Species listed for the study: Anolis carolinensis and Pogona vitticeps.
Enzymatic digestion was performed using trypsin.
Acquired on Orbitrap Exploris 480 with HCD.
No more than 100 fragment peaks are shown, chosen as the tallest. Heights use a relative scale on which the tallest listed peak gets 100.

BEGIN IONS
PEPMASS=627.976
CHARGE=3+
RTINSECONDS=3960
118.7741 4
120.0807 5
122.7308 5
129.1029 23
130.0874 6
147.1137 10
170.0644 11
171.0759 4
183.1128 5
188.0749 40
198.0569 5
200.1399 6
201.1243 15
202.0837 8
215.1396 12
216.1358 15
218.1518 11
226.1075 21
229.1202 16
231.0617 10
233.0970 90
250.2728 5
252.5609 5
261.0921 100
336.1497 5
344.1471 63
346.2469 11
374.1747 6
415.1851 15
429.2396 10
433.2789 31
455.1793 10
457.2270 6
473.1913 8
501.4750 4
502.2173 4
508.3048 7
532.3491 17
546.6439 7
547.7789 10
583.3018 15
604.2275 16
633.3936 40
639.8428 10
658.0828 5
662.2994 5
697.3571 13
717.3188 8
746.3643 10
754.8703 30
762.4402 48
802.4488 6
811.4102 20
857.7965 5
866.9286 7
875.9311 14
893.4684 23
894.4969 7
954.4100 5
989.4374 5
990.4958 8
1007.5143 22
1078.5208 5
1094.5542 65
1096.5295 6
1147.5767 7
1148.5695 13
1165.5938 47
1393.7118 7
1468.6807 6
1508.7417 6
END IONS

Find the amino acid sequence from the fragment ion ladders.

The neutral mass is 1880.906 Da for the 3+ precursor at m/z 627.976.

Reading the y ions from the C-terminus, with water plus a proton (19.018) as the start:
y1 147.1137: +128.0959 = K
y2 218.1518: +71.0381 = A
y3 346.2469: +128.0951 = K
y4 433.2789: +87.0320 = S
y5 532.3491: +99.0702 = V
y6 633.3936: +101.0445 = T
y7 762.4402: +129.0466 = E
y8 893.4684: +131.0282 = M
y9 1007.5143: +114.0459 = N
y10 1094.5542: +87.0399 = S
y11 1165.5938: +71.0396 = A
y13 1393.7118: +228.1180 = a mass that would fit D + L/I, or E + V
y14 1508.7417: +115.0299 = D
Final y -> MH+: 373.17 = a gap that this step does not resolve

b series, read from the N-terminus, starting from a proton (1.007):
b2 261.0921: +260.0848 = a mass that would fit E + M
b3 374.1747: +113.0826 = L/I
b5 604.2275: +230.0528 = a gap consistent with D + D
b6 717.3188: +113.0913 = L/I
b? 989.4374: +272.1186 = a gap that this step does not resolve

Joining the ladders at b 604.2275 and y 1393.7118: 115.02 = D

So far the sequence reads [260.0848]LDDLASNMETVSKAK, with masses in place of the unread parts. L is written for L/I.

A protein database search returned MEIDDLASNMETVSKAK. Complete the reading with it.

The gap of 260.0848 is ME, calculated 260.083.
The peptide's calculated mass is 1880.886 Da.

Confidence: almost certain
Fragment ions:
129.1029  y1-H2O
130.0874  y1-NH3
147.1137  y1
200.1399  y2-H2O
201.1243  y2-NH3
202.0837  internal SN
216.1358  internal SK
218.1518  y2
229.1202  internal ID
231.0617  internal DD
233.0970  a2
261.0921  b2
344.1471  internal IDD
346.2469  y3
374.1747  b3
415.1851  internal DDLA
433.2789  y4
473.1913  internal EIDD
532.3491  y5
547.7789  y10^2+
583.3018  y11^2+
604.2275  b5
633.3936  y6
639.8428  y12^2+
697.3571  y13^2+
717.3188  b6
746.3643  y14-NH3^2+
754.8703  y14^2+
762.4402  y7
811.4102  y15^2+
866.9286  y16-H2O^2+
875.9311  y16^2+
893.4684  y8
989.4374  b9
990.4958  y9-NH3
1007.5143  y9
1094.5542  y10
1147.5767  y11-H2O
1148.5695  y11-NH3
1165.5938  y11
1393.7118  y13
1508.7417  y14